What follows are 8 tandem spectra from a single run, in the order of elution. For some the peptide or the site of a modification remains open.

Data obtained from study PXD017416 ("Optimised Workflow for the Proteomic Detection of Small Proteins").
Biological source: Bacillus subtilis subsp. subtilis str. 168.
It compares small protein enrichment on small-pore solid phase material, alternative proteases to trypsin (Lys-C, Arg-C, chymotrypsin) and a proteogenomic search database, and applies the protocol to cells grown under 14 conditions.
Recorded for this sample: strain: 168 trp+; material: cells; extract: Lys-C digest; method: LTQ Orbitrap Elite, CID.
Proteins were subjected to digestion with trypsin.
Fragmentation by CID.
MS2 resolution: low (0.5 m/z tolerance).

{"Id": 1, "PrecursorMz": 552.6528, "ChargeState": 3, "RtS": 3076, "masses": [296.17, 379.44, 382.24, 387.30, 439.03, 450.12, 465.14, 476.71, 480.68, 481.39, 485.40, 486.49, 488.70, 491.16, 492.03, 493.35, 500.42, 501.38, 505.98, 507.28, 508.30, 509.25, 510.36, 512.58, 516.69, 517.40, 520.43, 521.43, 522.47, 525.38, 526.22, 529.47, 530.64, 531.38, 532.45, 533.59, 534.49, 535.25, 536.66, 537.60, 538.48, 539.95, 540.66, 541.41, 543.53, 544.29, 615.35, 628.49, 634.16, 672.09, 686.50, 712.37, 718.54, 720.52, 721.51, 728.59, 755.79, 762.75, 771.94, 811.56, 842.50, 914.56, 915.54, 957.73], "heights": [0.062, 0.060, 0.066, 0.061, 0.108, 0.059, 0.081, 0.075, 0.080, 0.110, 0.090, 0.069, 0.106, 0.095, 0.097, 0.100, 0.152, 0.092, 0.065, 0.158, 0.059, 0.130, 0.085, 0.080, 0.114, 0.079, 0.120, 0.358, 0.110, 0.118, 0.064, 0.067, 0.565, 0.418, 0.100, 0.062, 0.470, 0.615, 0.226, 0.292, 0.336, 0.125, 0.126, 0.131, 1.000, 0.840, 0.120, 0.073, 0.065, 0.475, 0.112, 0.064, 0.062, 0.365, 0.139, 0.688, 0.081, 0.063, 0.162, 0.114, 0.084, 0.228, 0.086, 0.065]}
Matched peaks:
- 615.35: y5
- 686.50: y6 +A
- 628.49: y11++
- 672.09: y12++ +S
- 728.59: y13++ +L
- 771.94: y14++ +S
- 842.50: b8
- 521.43: b10++ +QA
- 755.79: b14++
- 296.17: b3-H2O
Shortlist:
* ISLSIRATQAAPEK[Carbamyl]K - more likely than not

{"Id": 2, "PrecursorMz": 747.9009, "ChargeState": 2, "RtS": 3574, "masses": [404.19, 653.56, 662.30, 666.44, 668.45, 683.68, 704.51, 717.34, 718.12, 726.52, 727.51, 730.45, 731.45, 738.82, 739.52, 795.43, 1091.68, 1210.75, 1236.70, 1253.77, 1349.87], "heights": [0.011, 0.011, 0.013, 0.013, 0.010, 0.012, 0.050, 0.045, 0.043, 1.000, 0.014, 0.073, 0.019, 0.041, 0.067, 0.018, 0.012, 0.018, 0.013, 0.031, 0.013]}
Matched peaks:
- 738.82: p-H2O++
Shortlist:
* [Carbamyl]-KITWKEVYAGEK - less likely
* K[Carbamyl]ITWKEVYAGEK - less likely
* KITWK[Carbamyl]EVYAGEK - less likely

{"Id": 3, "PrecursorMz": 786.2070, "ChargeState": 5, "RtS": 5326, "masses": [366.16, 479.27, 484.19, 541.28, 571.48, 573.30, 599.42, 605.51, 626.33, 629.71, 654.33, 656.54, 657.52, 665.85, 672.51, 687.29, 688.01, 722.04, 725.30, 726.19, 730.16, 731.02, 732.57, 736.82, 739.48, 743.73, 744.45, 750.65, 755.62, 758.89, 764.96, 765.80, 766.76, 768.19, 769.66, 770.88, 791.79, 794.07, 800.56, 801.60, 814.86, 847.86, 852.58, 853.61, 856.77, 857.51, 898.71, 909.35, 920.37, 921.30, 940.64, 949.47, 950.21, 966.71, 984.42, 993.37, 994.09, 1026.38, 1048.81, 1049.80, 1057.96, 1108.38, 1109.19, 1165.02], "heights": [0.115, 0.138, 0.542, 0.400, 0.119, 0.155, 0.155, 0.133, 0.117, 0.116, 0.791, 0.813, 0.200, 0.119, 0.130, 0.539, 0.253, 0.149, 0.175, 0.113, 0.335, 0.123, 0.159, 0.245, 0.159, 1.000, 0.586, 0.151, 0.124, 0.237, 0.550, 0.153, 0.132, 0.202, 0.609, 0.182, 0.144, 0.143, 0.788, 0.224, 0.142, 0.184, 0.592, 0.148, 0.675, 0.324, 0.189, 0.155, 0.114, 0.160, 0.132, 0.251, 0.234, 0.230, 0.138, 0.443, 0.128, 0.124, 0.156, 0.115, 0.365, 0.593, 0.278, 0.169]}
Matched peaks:
- 656.54: y6
- 755.62: y7 +V
- 852.58: y8 +P
- 966.71: y9 +N
- 921.30: y17++
- 993.37: y19++ +SG
- 1057.96: y20++ +E
- 1108.38: y21++ +T
- 1165.02: y22++ +I
- 366.16: b4
- 479.27: b5 +I
- 687.29: b14++
- 800.56: b16++ +IL
- 856.77: y16++ or b17++
- 657.52: y6 isotope
- 853.61: y8 isotope
Shortlist:
* [Carbamyl]-GGHAIITADHGNADILITESGEPHTAHTTNPVPVIVTK - less likely

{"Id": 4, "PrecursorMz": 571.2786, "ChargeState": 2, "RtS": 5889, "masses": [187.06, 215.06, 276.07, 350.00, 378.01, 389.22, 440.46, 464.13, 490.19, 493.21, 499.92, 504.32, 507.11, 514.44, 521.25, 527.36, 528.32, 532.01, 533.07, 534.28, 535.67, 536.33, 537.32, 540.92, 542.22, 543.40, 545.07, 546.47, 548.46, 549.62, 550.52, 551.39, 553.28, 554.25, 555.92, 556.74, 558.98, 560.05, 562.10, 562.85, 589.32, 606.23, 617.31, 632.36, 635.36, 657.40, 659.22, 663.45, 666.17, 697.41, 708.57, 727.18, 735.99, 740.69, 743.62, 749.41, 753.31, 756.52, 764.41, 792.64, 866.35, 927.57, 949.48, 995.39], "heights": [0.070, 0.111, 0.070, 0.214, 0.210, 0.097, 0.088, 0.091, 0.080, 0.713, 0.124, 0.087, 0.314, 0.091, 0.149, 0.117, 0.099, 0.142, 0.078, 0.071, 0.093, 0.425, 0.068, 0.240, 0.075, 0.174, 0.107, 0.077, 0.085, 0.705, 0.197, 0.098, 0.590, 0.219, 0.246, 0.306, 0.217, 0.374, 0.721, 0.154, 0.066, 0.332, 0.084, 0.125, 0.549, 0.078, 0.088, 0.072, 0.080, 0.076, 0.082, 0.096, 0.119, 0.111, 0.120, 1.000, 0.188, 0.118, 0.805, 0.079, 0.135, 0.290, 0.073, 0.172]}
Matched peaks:
- 276.07: y2 +EK
- 389.22: y3 +L
- 536.33: y4 +F
- 635.36: y5 +V
- 764.41: y6 +E
- 927.57: y7 +Y
- 521.25: y8++ +N
- 215.06: b2 +[Carbamyl]-GN
- 378.01: b3 +Y
- 507.11: b4 +E
- 606.23: b5 +V
- 753.31: b6 +F
- 866.35: b7 +L
- 995.39: b8 +E
- 617.31: y5-H2O
- 490.19: b4-NH3
- 589.32: b5-NH3
- 187.06: a2
- 562.10: p-H2O++
- 537.32: y4 isotope
Shortlist:
* [Carbamyl]-GNYEVFLEK - highly likely
Calculated mass: 1140.5451 Da

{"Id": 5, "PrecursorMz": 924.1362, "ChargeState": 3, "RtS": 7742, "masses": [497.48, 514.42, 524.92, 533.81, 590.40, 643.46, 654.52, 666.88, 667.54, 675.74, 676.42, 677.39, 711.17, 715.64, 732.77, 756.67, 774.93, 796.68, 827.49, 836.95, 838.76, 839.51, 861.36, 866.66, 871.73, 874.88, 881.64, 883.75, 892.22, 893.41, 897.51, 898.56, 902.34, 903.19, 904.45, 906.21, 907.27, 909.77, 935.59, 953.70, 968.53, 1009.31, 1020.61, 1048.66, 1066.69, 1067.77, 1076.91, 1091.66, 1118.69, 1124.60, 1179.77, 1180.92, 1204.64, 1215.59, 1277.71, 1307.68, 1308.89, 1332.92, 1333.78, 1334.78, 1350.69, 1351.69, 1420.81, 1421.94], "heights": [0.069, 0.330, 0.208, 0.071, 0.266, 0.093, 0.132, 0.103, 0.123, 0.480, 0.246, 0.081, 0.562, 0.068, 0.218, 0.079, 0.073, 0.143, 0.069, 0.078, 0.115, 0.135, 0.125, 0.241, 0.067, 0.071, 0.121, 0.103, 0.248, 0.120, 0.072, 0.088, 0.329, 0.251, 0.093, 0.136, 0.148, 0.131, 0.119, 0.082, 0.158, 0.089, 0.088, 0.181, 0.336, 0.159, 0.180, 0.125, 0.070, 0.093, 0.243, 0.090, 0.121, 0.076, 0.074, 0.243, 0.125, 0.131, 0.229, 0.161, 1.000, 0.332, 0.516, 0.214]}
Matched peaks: none
Shortlist: unknown

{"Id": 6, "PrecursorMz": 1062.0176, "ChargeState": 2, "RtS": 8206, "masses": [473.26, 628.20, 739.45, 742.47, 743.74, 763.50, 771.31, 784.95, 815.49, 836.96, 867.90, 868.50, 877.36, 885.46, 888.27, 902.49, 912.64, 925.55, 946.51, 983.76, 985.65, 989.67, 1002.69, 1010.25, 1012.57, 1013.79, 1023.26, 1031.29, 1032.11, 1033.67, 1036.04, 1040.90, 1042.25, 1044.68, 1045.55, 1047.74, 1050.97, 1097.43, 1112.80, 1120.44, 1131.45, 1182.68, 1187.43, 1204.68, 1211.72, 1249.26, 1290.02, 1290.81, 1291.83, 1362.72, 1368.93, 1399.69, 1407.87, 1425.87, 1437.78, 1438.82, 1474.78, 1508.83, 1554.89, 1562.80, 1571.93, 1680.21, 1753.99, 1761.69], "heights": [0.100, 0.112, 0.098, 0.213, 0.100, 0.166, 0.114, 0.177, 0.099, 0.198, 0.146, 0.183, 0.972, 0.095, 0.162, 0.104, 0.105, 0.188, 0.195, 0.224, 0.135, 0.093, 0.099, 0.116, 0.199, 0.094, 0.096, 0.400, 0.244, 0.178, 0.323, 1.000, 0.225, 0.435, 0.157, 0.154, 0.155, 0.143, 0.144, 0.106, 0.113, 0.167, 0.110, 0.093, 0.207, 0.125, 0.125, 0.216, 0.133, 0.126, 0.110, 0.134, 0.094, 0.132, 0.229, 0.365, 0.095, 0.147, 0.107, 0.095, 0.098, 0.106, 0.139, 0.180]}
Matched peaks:
- 925.55: y8
- 1012.57: y9 +S
- 1182.68: y11 +GI
- 784.95: y15++
- 877.36: y17++ +PS
Shortlist:
* [Carbamyl]-DLVPSEGSIGISYGWTGDVK - less likely

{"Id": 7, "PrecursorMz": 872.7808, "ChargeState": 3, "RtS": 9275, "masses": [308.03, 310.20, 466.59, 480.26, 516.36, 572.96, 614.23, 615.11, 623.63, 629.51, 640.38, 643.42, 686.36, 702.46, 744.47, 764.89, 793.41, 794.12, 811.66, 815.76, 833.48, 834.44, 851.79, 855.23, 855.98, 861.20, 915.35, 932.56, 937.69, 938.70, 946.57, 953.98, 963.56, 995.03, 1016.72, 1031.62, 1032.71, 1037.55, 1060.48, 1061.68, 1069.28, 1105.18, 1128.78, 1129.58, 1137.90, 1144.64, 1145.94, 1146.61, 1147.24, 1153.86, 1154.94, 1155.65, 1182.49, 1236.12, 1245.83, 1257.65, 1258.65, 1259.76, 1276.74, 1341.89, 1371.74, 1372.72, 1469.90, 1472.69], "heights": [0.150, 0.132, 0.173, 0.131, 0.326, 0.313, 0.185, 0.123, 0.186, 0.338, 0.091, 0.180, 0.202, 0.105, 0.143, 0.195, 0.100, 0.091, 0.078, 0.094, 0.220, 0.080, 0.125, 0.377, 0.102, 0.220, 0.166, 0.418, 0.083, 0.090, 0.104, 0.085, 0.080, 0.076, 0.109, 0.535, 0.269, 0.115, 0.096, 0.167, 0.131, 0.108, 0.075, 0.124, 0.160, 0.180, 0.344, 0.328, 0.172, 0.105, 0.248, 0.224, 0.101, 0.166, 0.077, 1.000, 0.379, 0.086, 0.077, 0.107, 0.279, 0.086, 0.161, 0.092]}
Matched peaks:
- 310.20: y2 +YK
- 480.26: y4 +AV
- 643.42: y5 +Y
- 744.47: y6 +T
- 946.57: y8 +AM
- 1061.68: y9 +D
- 1257.65: y11 +PV
- 629.51: y11++
- 1371.74: y12 +N
- 686.36: y12++
- 1472.69: y13 +T
- 793.41: y14++ +L
- 833.48: b7
- 932.56: b8 +V
- 1031.62: b9 +V
- 516.36: b9++
- 1144.64: b10 +L
- 572.96: b10++
- 1245.83: b11 +T
- 623.63: b11++
- 1069.28: b19++
- 702.46: b6-H2O
- 834.44: b7 isotope
- 1032.71: b9 isotope
- 1258.65: y11 isotope
- 1372.72: y12 isotope
Shortlist:
* [Carbamidomethyl]-YSPDSIIVVLTNPVDAMTYAVYK - about even

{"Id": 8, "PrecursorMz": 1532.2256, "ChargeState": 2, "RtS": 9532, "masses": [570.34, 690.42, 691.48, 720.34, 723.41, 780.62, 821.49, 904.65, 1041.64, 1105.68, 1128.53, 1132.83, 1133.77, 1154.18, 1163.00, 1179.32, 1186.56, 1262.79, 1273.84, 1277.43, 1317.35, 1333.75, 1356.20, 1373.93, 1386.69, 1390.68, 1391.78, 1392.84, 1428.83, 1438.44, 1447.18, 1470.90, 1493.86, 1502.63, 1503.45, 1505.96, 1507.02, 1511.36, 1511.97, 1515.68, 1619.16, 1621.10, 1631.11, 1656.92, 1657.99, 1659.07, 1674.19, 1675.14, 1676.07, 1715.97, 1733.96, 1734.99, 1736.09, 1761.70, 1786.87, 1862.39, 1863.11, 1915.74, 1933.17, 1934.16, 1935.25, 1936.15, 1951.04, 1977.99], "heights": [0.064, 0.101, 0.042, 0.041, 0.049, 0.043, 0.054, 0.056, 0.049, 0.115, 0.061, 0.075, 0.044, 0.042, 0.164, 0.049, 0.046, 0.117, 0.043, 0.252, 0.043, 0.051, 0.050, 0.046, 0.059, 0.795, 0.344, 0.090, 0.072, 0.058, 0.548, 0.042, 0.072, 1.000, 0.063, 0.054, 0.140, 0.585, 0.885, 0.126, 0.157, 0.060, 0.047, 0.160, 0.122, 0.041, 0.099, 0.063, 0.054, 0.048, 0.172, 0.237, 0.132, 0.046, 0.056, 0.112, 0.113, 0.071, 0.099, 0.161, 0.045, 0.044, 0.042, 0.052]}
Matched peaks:
- 690.42: y6
- 904.65: y8 +TL
- 1132.83: y10 +VE
- 1390.68: y12 +EE
- 1505.96: y13 +D
- 1619.16: y14 +I
- 1733.96: y15 +D
- 1862.39: y16 +K
- 1933.17: y17 +A
- 1163.00: y20++ +DEF
- 1674.19: b14
- 1373.93: y12-NH3
- 1715.97: y15-H2O
- 1428.83: b12-NH3
- 1656.92: b14-NH3
- 691.48: y6 isotope
- 1133.77: y10 isotope
- 1391.78: y12 isotope
- 1657.99: b14-NH3 isotope
- 1675.14: b14 isotope
Shortlist:
* [Carbamyl]-ELPELDDEFAKDIDEEVETLAELTEK - less likely